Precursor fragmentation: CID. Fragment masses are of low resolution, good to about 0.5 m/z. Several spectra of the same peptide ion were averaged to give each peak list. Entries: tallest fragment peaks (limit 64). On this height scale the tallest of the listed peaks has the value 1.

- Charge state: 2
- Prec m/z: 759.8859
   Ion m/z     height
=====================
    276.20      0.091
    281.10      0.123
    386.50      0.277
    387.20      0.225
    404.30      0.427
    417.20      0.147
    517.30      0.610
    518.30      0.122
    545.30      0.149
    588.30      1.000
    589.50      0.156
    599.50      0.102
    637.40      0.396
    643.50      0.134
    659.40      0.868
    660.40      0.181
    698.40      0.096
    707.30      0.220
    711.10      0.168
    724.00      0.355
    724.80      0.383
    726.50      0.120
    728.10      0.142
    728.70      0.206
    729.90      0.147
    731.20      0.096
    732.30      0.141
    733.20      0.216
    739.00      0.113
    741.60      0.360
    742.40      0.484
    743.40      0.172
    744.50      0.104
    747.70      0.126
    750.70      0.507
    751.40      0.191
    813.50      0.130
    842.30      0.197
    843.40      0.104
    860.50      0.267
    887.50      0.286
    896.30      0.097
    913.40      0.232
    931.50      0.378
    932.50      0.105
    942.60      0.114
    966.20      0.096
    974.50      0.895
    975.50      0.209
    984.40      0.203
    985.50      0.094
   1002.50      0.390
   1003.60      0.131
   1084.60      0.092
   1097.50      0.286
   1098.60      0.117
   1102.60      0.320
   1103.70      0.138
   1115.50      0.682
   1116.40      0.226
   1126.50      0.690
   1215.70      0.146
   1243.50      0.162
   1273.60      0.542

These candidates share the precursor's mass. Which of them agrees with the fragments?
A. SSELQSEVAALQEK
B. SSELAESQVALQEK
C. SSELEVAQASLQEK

Pick A, SSELQSEVAALQEK.

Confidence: 99%
Fragment annotation:
276.20 y2
387.20 y3-17
404.30 y3
417.20 b4
517.30 y4
518.30 y4 M+1
545.30 b5
588.30 y5
659.40 y6
660.40 y6 M+1
750.70 precursor-18^2
860.50 b8
887.50 y8
913.40 b9-18
931.50 b9
932.50 b9 M+1
974.50 y9
975.50 y9 M+1
984.40 b10-18
1002.50 b10
1003.60 b10 M+1
1084.60 y10-18
1097.50 b11-18
1102.60 y10
1103.70 y10 M+1
1115.50 b11
1116.40 b11 M+1
1215.70 y11
1243.50 b12